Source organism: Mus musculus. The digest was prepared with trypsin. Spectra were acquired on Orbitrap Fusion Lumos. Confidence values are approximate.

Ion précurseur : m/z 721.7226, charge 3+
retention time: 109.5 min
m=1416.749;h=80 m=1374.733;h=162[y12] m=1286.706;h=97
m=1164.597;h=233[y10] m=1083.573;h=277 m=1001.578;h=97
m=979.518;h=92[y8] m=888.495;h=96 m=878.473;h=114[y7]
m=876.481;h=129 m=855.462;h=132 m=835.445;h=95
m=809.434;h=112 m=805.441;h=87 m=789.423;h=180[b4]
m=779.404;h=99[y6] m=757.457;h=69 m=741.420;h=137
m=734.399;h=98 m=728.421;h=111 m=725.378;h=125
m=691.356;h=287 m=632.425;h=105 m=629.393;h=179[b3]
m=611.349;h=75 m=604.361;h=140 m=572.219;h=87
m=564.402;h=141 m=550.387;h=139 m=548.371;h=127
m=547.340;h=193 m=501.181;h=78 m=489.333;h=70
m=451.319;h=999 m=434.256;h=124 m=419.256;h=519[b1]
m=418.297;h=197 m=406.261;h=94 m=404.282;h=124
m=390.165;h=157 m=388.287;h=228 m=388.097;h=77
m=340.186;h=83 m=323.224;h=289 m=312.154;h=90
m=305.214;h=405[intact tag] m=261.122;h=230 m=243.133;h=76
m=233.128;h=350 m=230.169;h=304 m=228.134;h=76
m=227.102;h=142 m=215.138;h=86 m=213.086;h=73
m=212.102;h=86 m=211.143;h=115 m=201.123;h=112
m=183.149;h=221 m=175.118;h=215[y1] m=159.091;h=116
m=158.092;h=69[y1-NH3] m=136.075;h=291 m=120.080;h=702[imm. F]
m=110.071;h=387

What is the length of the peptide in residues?
Residues: 16.

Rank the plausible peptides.
[TMTpro]-NPLC[Carbamidomethyl]PLGQTVQSELFR [near certain]

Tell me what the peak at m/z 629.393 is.
The peak at m/z 629.393 is the ion b3, which here means the first 3 residues (NPL), charge 1+.

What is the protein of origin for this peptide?
Trafficking protein particle complex subunit 1 (Trappc1, Q5NCF2), residues 112 to 127.

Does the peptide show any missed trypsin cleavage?
Zero missed sites.

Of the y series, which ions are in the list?
y1, y6, y7, y8, y10 and y12.